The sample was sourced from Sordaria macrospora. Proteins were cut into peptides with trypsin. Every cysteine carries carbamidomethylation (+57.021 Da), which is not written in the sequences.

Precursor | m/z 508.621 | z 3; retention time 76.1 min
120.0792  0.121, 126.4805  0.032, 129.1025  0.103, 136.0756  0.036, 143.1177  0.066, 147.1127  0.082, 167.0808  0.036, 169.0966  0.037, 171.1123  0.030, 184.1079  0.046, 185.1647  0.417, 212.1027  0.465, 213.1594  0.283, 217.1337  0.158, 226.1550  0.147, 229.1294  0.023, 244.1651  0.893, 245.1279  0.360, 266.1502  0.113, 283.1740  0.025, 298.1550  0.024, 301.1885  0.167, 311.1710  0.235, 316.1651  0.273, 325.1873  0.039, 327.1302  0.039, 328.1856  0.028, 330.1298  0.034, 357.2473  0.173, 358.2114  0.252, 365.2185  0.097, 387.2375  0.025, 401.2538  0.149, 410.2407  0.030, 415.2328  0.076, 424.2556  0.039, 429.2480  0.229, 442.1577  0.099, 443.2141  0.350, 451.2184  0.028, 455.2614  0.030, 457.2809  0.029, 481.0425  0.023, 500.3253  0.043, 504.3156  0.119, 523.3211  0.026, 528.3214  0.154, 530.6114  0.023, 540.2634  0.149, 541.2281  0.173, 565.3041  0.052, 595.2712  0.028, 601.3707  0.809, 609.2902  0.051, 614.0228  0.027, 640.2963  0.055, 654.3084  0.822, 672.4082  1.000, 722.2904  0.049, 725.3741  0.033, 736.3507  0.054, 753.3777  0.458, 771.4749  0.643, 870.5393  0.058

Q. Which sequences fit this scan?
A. LVDDPNVVAPFLPK (very strong, 99%)

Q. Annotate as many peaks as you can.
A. 120.08 -> immonium F, 129.10 -> y1-H2O, 143.12 -> internal VA-CO, 147.11 -> y1, 169.10 -> internal AP, 171.11 -> internal VA, 184.11 -> internal PN-CO, 185.16 -> a2, 212.10 -> internal PN, 213.16 -> b2, 217.13 -> internal PF-CO, 226.16 -> y2-H2O, 244.17 -> y2, 245.13 -> internal PF, 301.19 -> y5++, 311.17 -> internal PNV, 316.17 -> internal APF, 327.13 -> internal DPN, 328.19 -> b3, 330.13 -> internal VDD, 357.25 -> y3, 358.21 -> internal PFL, 410.24 -> internal PNVV, 415.23 -> internal VAPF, 429.25 -> internal APFL, 442.16 -> internal DDPN, 443.21 -> b4, 455.26 -> internal PFLP, 504.32 -> y4, 540.26 -> b5, 601.37 -> y5, 654.31 -> b6, 672.41 -> y6, 736.35 -> b7-NH3, 753.38 -> b7, 771.47 -> y7, 870.54 -> y8